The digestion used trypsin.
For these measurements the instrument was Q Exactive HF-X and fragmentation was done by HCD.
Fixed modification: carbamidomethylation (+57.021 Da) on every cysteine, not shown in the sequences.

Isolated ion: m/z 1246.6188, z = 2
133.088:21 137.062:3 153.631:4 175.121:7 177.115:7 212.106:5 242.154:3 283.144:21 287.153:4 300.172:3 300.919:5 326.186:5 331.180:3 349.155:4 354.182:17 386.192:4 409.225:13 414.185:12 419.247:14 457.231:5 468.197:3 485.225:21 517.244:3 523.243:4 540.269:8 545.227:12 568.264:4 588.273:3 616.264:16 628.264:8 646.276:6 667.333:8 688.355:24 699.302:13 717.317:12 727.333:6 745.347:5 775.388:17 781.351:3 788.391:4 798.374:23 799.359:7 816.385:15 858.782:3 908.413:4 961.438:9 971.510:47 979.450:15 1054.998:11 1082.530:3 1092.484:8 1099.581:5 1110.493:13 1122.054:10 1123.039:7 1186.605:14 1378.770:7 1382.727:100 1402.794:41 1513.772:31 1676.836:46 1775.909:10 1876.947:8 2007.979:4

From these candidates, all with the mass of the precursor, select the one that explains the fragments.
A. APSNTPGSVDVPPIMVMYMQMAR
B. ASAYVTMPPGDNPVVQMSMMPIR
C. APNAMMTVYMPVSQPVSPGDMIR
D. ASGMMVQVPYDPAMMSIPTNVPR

C; APNAMMTVYMPVSQPVSPGDMIR.

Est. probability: 99%
Annotation: y13 1382.727 | y9 971.510 | y15 1676.836 | y14 1513.772 | y6 688.355 | b8-18 798.374 | b5 485.225 | b3 283.144 | y7 775.388 | b4 354.182 | b6 616.264 | b8 816.385 | b9 979.450 | y11 1186.605 | y3 419.247 | b7-18 699.302 | b10 1110.493 | internal PNAM 414.185 | internal PNAMM 545.227 | b7 717.317 | y16 1775.909 | b9-18 961.438 | y17 1876.947 | b10-18 1092.484 | y1 175.121 | b8-17 799.359 | internal PNAMMT 646.276 | internal PN 212.106 | a4 326.186 | a5 457.231 | y10 1099.581 | a8 788.391 | a6 588.273 | b5-17 468.197